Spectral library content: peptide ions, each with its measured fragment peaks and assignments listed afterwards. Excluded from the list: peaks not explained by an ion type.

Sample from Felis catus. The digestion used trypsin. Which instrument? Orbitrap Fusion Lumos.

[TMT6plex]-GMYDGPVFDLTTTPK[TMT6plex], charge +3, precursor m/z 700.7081
	120.081,230 (immonium F)
	199.107,23 (int TP)
	201.123,36 (int DL-CO)
	229.118,25 (int DL)
	230.170,267 (cleaved tag)
	235.107,27 (int FD-CO)
	237.168,65 (y2++)
	263.103,72 (int FD)
	279.097,25 (int YD)
	376.276,265 (y1)
	418.232,65 (b2)
	459.224,55 (int PVFD)
	473.329,999 (y2)
	556.364,25 (y3-H2O)
	574.376,150 (y3)
	581.296,71 (b3)
	675.425,204 (y4)
	696.323,338 (b4)
	753.344,860 (b5)
	776.472,160 (y5)
	850.397,50 (b6)
	889.554,28 (y6)
	921.470,151 (a7)
	931.458,43 (b7-H2O)
	949.465,457 (b7)
	1004.576,49 (y7)
	1068.542,36 (a8)
	1096.536,63 (b8)
	1211.560,489 (b9)
	1324.645,23 (b10)
	1325.643,29 (b10 isotope)
ID confidence: 99%

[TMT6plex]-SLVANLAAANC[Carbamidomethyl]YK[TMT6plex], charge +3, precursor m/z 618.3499
	136.075,136 (immonium Y)
	230.170,340 (cleaved tag)
	350.186,57 (y3++)
	376.275,685 (y1)
	430.285,97 (b2)
	529.354,216 (b3)
	539.338,288 (y2)
	600.390,212 (b4)
	699.368,194 (y3)
	714.433,999 (b5)
	796.382,81 (y4-NH3)
	813.412,290 (y4)
	827.516,173 (b6)
	867.421,65 (y5-NH3)
	884.447,151 (y5)
	898.551,117 (b7)
	955.486,115 (y6)
	969.589,82 (b8)
ID confidence: 99%

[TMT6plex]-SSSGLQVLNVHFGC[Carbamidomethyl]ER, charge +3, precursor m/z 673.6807
	101.070,198 (immonium Q)
	110.071,370 (immonium H)
	120.080,362 (immonium F)
	175.118,214 (y1)
	230.169,999 (cleaved tag)
	403.173,192 (y6++)
	521.212,237 (y4)
	548.286,748 (b4)
	661.371,559 (b5)
	668.281,342 (y5)
	789.430,619 (b6)
	805.339,401 (y6)
	888.496,376 (b7)
	904.407,165 (y7)
	1018.451,334 (y8)
	1230.611,158 (y10)
ID confidence: 99%

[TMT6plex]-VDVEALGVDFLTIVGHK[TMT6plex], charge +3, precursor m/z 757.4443
	110.071,143 (immonium H)
	120.081,866 (immonium F)
	215.140,147 (int LT)
	230.170,673 (cleaved tag)
	257.170,178 (y2++)
	272.123,168 (int GVD)
	285.683,236 (y3++)
	335.216,188 (y4++)
	376.276,999 (y1)
	444.266,172 (b2)
	513.334,302 (y2)
	570.357,987 (y3)
	669.424,598 (y4)
	672.377,278 (b4)
	743.414,691 (b5)
	782.510,352 (y5)
	856.495,326 (b6)
	883.558,258 (y6)
	913.520,673 (b7)
	1012.588,361 (b8)
	1127.613,673 (b9)
	1274.686,328 (b10)
ID confidence: 99%